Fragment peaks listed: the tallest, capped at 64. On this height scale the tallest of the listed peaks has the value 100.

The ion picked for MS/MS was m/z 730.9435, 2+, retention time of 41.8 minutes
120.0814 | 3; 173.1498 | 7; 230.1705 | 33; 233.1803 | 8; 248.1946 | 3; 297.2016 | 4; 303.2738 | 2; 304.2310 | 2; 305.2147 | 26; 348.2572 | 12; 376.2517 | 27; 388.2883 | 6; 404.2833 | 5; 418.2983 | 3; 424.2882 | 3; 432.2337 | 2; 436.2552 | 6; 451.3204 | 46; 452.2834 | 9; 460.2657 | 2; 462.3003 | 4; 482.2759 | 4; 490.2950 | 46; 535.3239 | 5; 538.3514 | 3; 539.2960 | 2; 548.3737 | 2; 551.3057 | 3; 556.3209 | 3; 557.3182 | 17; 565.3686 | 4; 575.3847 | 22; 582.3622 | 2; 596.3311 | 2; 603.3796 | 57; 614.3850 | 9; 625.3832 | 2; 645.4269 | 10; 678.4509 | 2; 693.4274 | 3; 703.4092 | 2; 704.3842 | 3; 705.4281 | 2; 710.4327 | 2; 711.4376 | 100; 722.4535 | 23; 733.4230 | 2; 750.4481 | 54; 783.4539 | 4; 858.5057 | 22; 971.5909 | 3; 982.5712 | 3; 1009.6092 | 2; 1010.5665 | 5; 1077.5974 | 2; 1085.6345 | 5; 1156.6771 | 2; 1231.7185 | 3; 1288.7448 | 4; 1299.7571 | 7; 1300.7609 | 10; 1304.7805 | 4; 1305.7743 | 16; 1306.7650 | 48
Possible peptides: {"(tmtpro)-ANLFPYK(tmtpro)": "50%", "(tmtpro)-ANIFPYK(tmtpro)": "50%"}
Interpreted peaks for the leading candidate:
120.08,imm(F)
305.21,intact tag
348.26,a1
376.25,b1
451.32,y1
462.30,a2
490.30,b2
575.38,a3
603.38,b3
614.39,y2
693.43,y3-H2O
711.44,y3
722.45,a4
733.42,b4-NH3
750.45,b4
858.51,y4
971.59,y5
982.57,a6
1010.57,b6
1085.63,y6

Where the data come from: The biological source of the sample is Homo sapiens. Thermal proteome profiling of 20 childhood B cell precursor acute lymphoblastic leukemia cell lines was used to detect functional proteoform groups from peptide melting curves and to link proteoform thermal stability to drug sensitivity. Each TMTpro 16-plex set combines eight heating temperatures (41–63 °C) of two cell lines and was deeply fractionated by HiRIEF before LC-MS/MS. Experimental condition: material: cells; health: childhood B cell precursor acute lymphoblastic leukemia; extract: soluble protein after heat treatment; fraction: 56. Protein cleavage by trypsin. Acquisition details: instrument Q Exactive HF, fragmentation HCD.